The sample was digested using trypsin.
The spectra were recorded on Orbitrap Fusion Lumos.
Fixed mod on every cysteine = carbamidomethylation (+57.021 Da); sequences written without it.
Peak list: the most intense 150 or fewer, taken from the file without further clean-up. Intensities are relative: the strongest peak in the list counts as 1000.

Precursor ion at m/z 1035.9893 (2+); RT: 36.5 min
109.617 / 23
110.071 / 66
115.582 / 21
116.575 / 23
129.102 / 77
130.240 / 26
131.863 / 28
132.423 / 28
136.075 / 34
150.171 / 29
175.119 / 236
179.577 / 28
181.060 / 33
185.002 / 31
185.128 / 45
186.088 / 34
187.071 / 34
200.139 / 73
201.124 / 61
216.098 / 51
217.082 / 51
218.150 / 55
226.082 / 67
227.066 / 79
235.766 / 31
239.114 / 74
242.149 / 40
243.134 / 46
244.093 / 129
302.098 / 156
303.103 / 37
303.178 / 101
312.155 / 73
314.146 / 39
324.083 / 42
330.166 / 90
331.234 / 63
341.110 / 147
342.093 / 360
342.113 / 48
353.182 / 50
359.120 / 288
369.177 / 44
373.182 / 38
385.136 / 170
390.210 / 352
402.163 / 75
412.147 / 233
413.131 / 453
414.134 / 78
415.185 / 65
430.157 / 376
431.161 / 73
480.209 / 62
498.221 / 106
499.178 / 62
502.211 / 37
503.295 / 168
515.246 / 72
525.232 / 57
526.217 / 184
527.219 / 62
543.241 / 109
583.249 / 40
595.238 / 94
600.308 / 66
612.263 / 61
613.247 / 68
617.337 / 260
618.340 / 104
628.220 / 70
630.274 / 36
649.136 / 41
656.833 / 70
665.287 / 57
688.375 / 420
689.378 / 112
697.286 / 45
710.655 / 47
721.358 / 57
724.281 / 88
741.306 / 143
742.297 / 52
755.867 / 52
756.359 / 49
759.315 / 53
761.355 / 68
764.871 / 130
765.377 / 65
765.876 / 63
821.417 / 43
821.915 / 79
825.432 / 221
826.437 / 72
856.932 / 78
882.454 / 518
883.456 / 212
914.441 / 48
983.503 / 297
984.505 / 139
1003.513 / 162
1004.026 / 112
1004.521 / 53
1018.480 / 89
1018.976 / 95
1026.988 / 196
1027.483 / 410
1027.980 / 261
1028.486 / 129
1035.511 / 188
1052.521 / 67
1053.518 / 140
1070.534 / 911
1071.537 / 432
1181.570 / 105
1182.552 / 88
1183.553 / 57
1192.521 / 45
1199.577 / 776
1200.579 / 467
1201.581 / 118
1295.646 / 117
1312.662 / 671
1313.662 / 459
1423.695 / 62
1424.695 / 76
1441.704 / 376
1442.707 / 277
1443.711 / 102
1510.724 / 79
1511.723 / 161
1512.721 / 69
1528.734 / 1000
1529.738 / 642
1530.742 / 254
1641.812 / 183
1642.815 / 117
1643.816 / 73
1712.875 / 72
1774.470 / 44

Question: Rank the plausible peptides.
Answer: QDDALSELESTGHANLSQR (99%)

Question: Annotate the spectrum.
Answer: 110.07 is immonium H | 175.12 is y(1) | 185.13 is internal AL | 186.09 is internal AN | 187.07 is internal DA | 201.12 is internal LS | 216.10 is a(2) | 217.08 is internal SE | 226.08 is b(2)-18 | 227.07 is b(2)-17 | 243.13 is internal EL | 244.09 is b(2) | 302.10 is internal DDA | 303.10 is internal DDA isotope | 303.18 is y(2) | 312.16 is internal LSE-18 | 330.17 is internal LSE | 341.11 is b(3)-18 | 342.09 is b(3)-17 | 342.11 is b(3)-18 isotope | 359.12 is b(3) | 373.18 is y(3)-17 | 390.21 is y(3) | 402.16 is a(4) | 412.15 is b(4)-18 | 413.13 is b(4)-17 | 414.13 is b(4)-17 isotope | 415.19 is internal DDAL | 430.16 is b(4) | 431.16 is b(4) isotope | 503.30 is y(4) | 515.25 is a(5) | 525.23 is b(5)-18 | 526.22 is b(5)-17 | 527.22 is b(5)-17 isotope | 543.24 is b(5) | 600.31 is y(5)-17 | 612.26 is b(6)-18 | 613.25 is b(6)-17 | 617.34 is y(5) | 618.34 is y(5) isotope | 630.27 is b(6) | 656.83 is y(12)(2+) | 688.38 is y(6) | 689.38 is y(6) isotope | 721.36 is y(13)(2+) | 741.31 is b(7)-18 | 742.30 is b(7)-17 | 755.87 is y(14)-18(2+) | 756.36 is y(14)-17(2+) | 759.32 is b(7) | 764.87 is y(14)(2+) | 765.38 is y(14)(2+) isotope | 765.88 is y(14)(2+) 2nd isotope | 821.42 is y(15)(2+) | 821.92 is y(15)(2+) isotope | 825.43 is y(7) | 826.44 is y(7) isotope | 856.93 is y(16)(2+) | 882.45 is y(8) | 883.46 is y(8) isotope | 914.44 is y(17)(2+) | 983.50 is y(9) | 984.51 is y(9) isotope | 1026.99 is parent-18(2+) | 1027.48 is parent-17(2+) | 1027.98 is parent-17(2+) isotope | 1028.49 is parent-17(2+) 2nd isotope | 1052.52 is y(10)-18 | 1053.52 is y(10)-17 | 1070.53 is y(10) | 1071.54 is y(10) isotope | 1181.57 is y(11)-18 | 1182.55 is y(11)-17 | 1183.55 is y(11)-17 isotope | 1199.58 is y(11) | 1200.58 is y(11) isotope | 1201.58 is y(11) 2nd isotope | 1295.65 is y(12)-17 | 1312.66 is y(12) | 1313.66 is y(12) isotope | 1423.70 is y(13)-18 | 1424.70 is y(13)-18 isotope | 1441.70 is y(13) | 1442.71 is y(13) isotope | 1443.71 is y(13) 2nd isotope | 1510.72 is y(14)-18 | 1528.73 is y(14) | 1529.74 is y(14) isotope | 1530.74 is y(14) 2nd isotope | 1641.81 is y(15) | 1642.82 is y(15) isotope | 1643.82 is y(15) 2nd isotope

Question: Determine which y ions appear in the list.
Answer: y1, y2, y3, y4, y5, y6, y7, y8, y9, y10, y11, y12, y13, y14, y15, y16 and y17.

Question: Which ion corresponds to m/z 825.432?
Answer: The peak at m/z 825.432 is the ion y(7), which here means the last 7 residues (HANLSQR), charge 1+.

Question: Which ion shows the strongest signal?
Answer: The ion y(14) gives the peak at m/z 1528.734; it corresponds to the last 14 residues (SELESTGHANLSQR), charge 1+.